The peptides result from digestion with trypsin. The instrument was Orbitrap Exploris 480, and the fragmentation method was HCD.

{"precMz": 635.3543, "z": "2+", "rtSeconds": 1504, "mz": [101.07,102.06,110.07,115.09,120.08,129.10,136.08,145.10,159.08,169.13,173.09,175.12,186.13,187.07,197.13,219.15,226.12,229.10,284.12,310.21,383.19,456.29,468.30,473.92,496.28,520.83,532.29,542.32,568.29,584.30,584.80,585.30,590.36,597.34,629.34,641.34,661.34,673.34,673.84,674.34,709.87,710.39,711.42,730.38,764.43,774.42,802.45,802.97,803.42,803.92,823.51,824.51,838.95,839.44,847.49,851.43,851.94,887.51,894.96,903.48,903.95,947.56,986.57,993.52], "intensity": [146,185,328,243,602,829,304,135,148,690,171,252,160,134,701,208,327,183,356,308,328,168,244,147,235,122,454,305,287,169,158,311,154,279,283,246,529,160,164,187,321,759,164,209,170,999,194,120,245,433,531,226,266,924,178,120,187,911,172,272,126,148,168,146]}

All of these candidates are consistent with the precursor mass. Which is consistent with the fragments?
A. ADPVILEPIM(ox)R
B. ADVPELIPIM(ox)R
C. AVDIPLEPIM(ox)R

Answer: A
The b and y ions that match come to 11 for A, 6 for B and 5 for C.

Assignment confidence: 0.99
Annotation:
102.06  imm. E
159.08  a2+
175.12  y1+
187.07  b2+
284.12  b3+
310.21  int(PVI)
383.19  b4+
468.30  y4-CH4SO+
496.28  b5+
532.29  y4+
542.32  y9++
597.34  y5-CH4SO+
661.34  y5+
774.42  y6+
823.51  y7-CH4SO+
887.51  y7+
986.57  y8+